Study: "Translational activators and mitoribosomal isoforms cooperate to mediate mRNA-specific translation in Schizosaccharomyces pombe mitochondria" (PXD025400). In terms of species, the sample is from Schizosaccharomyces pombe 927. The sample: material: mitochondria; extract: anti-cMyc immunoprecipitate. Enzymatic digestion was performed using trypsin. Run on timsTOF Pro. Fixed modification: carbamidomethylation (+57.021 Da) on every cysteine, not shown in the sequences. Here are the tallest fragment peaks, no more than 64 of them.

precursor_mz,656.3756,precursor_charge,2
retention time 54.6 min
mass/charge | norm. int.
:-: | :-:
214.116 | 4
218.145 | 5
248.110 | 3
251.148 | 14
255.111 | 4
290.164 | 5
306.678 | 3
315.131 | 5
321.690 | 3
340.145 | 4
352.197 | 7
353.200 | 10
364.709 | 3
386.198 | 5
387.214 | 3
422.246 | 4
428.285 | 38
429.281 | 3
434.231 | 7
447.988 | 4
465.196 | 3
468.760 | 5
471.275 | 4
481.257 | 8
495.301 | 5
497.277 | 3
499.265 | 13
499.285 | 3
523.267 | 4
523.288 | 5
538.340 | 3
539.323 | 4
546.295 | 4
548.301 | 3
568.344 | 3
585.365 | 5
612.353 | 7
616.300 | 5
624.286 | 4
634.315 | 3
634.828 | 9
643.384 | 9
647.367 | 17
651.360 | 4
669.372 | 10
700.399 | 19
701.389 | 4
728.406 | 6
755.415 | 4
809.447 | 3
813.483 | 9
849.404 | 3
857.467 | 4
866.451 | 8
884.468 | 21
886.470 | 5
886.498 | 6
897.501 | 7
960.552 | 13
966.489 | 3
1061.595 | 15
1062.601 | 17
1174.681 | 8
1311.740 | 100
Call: HITFIGSQPIAK
P(correct): 0.99
Lower-ranked matches: none
Error: +1.5 ppm | Explained intensity: 65% | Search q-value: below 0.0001 | From protein: Putative aldehyde dehydrogenase-like protein C21C3 (SPBC21C3.15c, Q9P7K9) | Position in protein: 212-223 | Organism: Schizosaccharomyces pombe
Ion assignments:
| m/z | ion |
|---|---|
| 428.285 | y4 |
| 643.384 | y6 +SQ |
| 700.399 | y7 +G |
| 813.483 | y8 +I |
| 960.552 | y9 +F |
| 1061.595 | y10 +T |
| 1174.681 | y11 +I |
| 251.148 | b2 +HI |
| 352.197 | b3 +T |
| 499.265 | b4 +F |
| 612.353 | b5 +I |
| 669.372 | b6 +G |
| 884.468 | b8 +SQ |
| 539.323 | y5-NH3 |
| 481.257 | b4-H2O |
| 651.360 | b6-H2O |
| 866.451 | b8-H2O |
| 471.275 | a4 |
| 647.367 | parent-H2O 2+ |
| 1311.740 | parent |
| 1062.601 | y10 iso1 |